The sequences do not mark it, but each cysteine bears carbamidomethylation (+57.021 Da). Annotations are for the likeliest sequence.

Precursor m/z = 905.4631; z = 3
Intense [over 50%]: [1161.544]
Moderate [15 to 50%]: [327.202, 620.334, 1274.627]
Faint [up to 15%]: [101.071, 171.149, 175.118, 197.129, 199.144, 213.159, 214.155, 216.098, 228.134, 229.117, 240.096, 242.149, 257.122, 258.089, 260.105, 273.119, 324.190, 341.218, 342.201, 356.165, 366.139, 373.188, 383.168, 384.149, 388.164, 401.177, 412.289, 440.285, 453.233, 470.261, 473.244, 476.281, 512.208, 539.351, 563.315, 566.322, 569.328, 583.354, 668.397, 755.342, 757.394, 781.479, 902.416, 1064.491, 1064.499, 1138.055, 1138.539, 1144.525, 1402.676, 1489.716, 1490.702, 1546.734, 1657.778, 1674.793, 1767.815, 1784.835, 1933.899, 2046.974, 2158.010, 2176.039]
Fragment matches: 175.118 y1 +R | 476.281 y4 +STI | 563.315 y5 +S | 620.334 y6 +G | 757.394 y7 +H | 1064.491 y9 +CF | 1161.544 y10 +P | 1274.627 y11 +L | 1402.676 y12 +Q | 1489.716 y13 +S | 1546.734 y14 +G | 1674.793 y15 +Q | 1933.899 y17 +MQ | 2046.974 y18 +I | 2176.039 y19 +E | 1138.055 y20++ +V | 199.144 b2 +VV | 327.202 b3 +Q | 440.285 b4 +I | 539.351 b5 +V | 668.397 b6 +E | 781.479 b7 +I | 1144.525 y10-NH3 | 1657.778 y15-NH3 | 1784.835 y16-H2O | 2158.010 y19-H2O | 171.149 a2 | 412.289 a4 | 213.159 internal IV | 214.155 internal QI-CO | 216.098 internal SQ | 228.134 internal VQ | 229.117 internal VE | 242.149 internal QI | 257.122 internal QQ | 258.089 internal PC | 260.105 internal MQ | 273.119 internal QGS | 324.190 internal IVE-H2O | 341.218 internal VQI | 342.201 internal IVE | 373.188 internal IMQ | 388.164 internal MQQ | 401.177 internal QQGS | 470.261 internal QIVE | 473.244 internal VEIM | 101.071 Q immonium
Best candidate: VVQIVEIMQQGSQLPCFHGSSTIR (very high, 99%)
Mods: only the fixed ones | Theoretical neutral mass: 2713.3680 Da | Mass error: -0.2 ppm | Explained intensity: 91%

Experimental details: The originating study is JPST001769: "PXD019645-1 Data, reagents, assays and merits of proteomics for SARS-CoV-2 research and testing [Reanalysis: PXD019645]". Protease for the digest: trypsin. Acquisition was done on Orbitrap Fusion Lumos.